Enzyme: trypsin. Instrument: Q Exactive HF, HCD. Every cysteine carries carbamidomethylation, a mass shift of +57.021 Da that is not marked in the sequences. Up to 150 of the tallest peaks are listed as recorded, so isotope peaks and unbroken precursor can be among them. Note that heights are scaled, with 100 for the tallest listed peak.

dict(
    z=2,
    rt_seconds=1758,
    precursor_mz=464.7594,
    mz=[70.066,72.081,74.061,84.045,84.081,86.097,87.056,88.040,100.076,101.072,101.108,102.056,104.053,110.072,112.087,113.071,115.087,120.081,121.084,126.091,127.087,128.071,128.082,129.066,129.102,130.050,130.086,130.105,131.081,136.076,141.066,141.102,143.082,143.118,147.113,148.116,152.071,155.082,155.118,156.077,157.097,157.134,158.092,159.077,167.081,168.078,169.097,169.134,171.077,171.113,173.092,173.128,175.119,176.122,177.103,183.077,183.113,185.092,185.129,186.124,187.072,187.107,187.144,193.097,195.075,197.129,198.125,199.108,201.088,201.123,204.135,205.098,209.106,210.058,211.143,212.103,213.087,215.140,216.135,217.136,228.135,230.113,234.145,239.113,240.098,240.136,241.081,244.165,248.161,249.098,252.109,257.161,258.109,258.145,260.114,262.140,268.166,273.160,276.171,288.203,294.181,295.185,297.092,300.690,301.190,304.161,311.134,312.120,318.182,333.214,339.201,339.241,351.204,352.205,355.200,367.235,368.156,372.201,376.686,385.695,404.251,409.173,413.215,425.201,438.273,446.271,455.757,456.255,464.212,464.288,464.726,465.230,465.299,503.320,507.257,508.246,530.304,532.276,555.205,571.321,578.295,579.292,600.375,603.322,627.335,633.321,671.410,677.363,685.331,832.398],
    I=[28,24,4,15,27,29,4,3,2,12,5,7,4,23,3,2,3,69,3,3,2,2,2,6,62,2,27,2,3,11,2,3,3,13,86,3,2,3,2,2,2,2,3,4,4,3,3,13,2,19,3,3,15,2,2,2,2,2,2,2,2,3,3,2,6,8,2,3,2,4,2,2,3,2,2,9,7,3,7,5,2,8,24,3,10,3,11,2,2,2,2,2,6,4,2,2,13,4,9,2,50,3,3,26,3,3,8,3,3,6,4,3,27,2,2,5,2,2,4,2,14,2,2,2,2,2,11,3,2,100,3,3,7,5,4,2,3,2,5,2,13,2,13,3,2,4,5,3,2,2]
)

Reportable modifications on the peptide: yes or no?
Nope.

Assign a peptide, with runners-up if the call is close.
QEAPVAVSK
Probability correct: 99%
Not ruled out: none

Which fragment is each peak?
immonium P 70.07
immonium V 72.08
immonium E-H2O 84.05
immonium K-NH3 84.08
a1 101.07
immonium K 101.11
immonium E 102.06
y1-H2O 129.10
y1-NH3 130.09
y1-H2O isotope 130.11
y1 147.11
y1 isotope 148.12
y2-H2O 216.14
a2 230.11
y2 234.15
b2-H2O 240.10
internal-AVS-H2O 240.14
b2-NH3 241.08
b2 258.11
internal-AVS 258.15
internal-APV 268.17
y6²⁺ 300.69
y6²⁺ isotope 301.19
b3-H2O 311.13
b3-NH3 312.12
y3 333.21
internal-APVA 339.20
internal-PVAV 367.24
y4 404.25
b4-NH3 409.17
prec-H2O²⁺ 455.76
prec-H2O²⁺ isotope 456.26
y5 503.32
b5-H2O 507.26
b5-NH3 508.25
b6-H2O 578.30
y6 600.38
y7 671.41
b7-H2O 677.36